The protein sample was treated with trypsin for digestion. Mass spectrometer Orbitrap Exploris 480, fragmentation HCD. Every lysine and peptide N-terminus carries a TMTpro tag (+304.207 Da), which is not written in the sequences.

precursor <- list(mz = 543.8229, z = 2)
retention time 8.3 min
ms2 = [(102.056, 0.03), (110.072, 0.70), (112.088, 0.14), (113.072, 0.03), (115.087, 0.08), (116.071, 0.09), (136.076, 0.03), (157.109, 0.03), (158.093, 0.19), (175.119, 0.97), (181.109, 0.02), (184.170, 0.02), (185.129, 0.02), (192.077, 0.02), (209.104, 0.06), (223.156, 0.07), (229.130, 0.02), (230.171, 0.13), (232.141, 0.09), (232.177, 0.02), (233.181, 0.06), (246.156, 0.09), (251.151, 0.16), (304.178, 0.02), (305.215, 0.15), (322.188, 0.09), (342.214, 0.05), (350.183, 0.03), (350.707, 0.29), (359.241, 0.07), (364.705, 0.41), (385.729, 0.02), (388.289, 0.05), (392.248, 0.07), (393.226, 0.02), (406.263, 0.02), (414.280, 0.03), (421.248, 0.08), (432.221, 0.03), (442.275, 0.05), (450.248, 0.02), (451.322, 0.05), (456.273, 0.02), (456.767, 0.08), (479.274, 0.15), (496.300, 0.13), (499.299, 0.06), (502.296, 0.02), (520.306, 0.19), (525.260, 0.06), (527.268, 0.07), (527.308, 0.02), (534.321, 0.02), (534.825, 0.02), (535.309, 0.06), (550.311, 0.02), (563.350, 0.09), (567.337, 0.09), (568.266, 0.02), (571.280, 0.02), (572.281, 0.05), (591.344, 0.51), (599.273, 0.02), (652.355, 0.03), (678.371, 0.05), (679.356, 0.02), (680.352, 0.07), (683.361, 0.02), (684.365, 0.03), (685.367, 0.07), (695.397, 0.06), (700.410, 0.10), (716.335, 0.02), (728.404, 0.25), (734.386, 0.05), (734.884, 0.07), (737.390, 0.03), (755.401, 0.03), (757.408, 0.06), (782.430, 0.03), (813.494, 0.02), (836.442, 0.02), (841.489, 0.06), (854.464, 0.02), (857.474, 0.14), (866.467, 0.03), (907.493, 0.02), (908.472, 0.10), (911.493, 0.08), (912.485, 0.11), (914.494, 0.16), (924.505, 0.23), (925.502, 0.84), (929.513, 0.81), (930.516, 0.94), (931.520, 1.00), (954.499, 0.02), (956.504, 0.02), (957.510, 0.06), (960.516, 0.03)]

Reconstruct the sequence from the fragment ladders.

The precursor m/z of 543.8229 at charge 2+ translates to a neutral mass of 1085.631 Da.

From a start of water plus a proton (19.018), the y ions read from the C-terminal end:
y1 175.119: +156.101 = R
y2 246.156: +71.037 = A
y3 359.241: +113.085 = L/I
y4 496.300: +137.059 = H
y5 567.337: +71.037 = A
y6 695.397: +128.060 = Q
Between the last y ion and the whole peptide (MH+): 391.24 = S with the terminal +304.21

b series, read from the N-terminus, starting from a proton (1.007):
b1 392.248: +391.241 = S with the terminal +304.21
b2 520.306: +128.058 = Q
b3 591.344: +71.038 = A
b4 728.404: +137.060 = H
b5 841.489: +113.085 = L/I
Whole peptide (MH+, less water) minus the last b ion: 227.14 = perhaps A + R, or L/I + N, or Q + V (order unknown)

Match: SQAHLAR, calculated mass 1085.627 Da. The ladders do not distinguish L from I.

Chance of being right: 99%
Fragment matches: y(1) 175.12, y(2) 246.16, y(3) 359.24, y(4) 496.30, y(5) 567.34, y(6) 695.40, b(1) 392.25, b(2) 520.31, b(3) 591.34, b(4) 728.40, b(4)++ 364.71, b(5) 841.49, b(5)++ 421.25, b(6)++ 456.77, y(1)-H2O 157.11, y(1)-NH3 158.09, y(2)-NH3 229.13, y(3)-NH3 342.21, y(4)-NH3 479.27, y(5)-NH3 550.31, y(6)-NH3 678.37, b(2)-H2O 502.30, a(3) 563.35, a(4) 700.41, a(5) 813.49, prec-NH3++ 535.31, internal AHL 322.19, internal AHLA 393.23, internal QAHL 450.25, H immonium 110.07, R-NH3 immonium 112.09, intact tag 305.22